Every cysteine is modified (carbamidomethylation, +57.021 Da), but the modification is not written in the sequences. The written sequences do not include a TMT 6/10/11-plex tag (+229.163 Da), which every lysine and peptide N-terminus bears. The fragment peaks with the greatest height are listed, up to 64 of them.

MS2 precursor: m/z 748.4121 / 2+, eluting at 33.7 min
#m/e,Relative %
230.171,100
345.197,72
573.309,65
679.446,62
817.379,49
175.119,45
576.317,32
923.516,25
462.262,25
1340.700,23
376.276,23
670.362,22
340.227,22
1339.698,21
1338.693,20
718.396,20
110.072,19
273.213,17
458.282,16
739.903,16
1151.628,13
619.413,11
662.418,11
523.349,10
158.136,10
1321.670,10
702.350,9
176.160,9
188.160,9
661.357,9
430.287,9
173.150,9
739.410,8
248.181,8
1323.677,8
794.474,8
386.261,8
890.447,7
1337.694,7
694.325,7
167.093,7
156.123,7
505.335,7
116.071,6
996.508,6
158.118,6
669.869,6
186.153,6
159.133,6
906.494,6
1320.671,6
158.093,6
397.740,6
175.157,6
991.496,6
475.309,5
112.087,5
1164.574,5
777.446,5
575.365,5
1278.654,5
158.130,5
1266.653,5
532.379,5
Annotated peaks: 175.119 [y1 +R]; 532.379 [y2 +K]; 679.446 [y3 +F]; 794.474 [y4 +D]; 397.740 [y4(2+)]; 923.516 [y5 +E]; 462.262 [y5(2+)]; 1151.628 [y7 +ID]; 576.317 [y7(2+)]; 345.197 [b1 +D]; 458.282 [b2 +I]; 573.309 [b3 +D]; 702.350 [b4 +E]; 817.379 [b5 +D]; 661.357 [b7(2+) +FK]; 158.093 [y1-NH3]; 662.418 [y3-NH3]; 777.446 [y4-NH3]; 906.494 [y5-NH3]; 430.287 [a2]; 739.410 [precursor-H2O(2+)]; 739.903 [precursor-NH3(2+)]; 505.335 [int(FK)]; 112.087 [imm R-NH3]; 230.171 [tag ion]
Suggested sequence: DIDEDFKR
ID confidence: 0.99
Chemical formula: C60[13C]8H108N14[15N]2O21
Calculated monoisotopic mass: 1494.8084 Da
Intensity explained: 61%
Protein match: Atlastin-2 (Atl2, Q6PA06)
Species: Mus musculus
Precursor neutral mass: 1494.810 Da
Order not fixed by the main ion series: none

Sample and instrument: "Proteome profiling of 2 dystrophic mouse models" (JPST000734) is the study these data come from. Sample origin: Mus musculus. Sample conditions: strain: C57BL/6 background; material: tibialis anterior muscle; health: mixed: healthy and Duchenne muscular dystrophy models; time: 16 weeks of age; multiplexed genotypes: wild type, mdx, mdx52 (3 mice each); fraction: IEF fraction 31. The protein sample was treated with trypsin for digestion. Tandem mass spectra were obtained on Q Exactive by means of HCD fragmentation.